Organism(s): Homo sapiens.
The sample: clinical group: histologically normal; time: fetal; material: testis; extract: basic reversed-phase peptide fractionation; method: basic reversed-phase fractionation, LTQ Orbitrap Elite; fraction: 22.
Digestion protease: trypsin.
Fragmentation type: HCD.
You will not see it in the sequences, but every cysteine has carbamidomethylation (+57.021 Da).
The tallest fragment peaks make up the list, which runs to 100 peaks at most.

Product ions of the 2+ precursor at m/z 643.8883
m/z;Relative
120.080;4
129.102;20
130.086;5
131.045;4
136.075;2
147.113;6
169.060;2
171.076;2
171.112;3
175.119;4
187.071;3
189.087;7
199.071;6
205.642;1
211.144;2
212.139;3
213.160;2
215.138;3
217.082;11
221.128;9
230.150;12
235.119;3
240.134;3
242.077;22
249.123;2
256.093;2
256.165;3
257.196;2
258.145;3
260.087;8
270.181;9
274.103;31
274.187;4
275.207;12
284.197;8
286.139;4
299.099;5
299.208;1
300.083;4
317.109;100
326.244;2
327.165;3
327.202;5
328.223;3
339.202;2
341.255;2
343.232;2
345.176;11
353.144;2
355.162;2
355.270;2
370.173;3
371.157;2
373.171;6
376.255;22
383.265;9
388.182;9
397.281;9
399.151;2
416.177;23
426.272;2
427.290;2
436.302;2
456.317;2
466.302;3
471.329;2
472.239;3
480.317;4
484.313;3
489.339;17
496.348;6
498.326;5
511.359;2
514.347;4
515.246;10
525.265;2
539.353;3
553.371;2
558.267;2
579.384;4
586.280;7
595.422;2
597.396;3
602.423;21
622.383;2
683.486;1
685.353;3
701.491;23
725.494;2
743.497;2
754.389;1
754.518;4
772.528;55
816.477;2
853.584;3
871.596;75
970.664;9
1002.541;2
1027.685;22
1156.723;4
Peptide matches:
  (+43.01)-SEGVVAVLLTKK (prob. 99%)
Modified residues: carbamylation on the N-terminus
Monoisotopic mass: 1285.7606 Da
Error: +1.2 ppm
Intensity explained: 75%
Cleavages seen: 11 of 11
Neutral mass: 1285.762 Da
Assigned peaks:
  129.102 y1-H2O+
  130.086 y1-NH3+
  131.045 b1+
  147.113 y1+
  169.060 internal EG-H2O
  171.112 internal VA
  187.071 internal EG
  212.139 internal TK-H2O
  213.160 internal VL
  215.138 internal LT
  230.150 internal TK
  242.077 b2-H2O+
  256.165 internal GVV
  257.196 y2-H2O+
  260.087 b2+
  270.181 internal VVA
  275.207 y2+
  284.197 internal AVL
  286.139 internal EGV
  299.099 b3-H2O+
  317.109 b3+
  326.244 internal VLL
  327.202 internal GVVA
  328.223 internal LLT
  343.232 internal LTK
  376.255 y3+
  383.265 internal VAVL
  388.182 a4+
  397.281 internal AVLL
  416.177 b4+
  427.290 internal VLLT
  436.302 y8++
  456.317 internal LLTK
  471.329 y4-H2O+
  489.339 y4+
  514.347 y10++
  515.246 b5+
  586.280 b6+
  602.423 y5+
  683.486 y6-H2O+
  685.353 b7+
  701.491 y6+
  754.518 y7-H2O+
  772.528 y7+
  853.584 y8-H2O+
  871.596 y8+
  970.664 y9+
  1027.685 y10+
  1156.723 y11+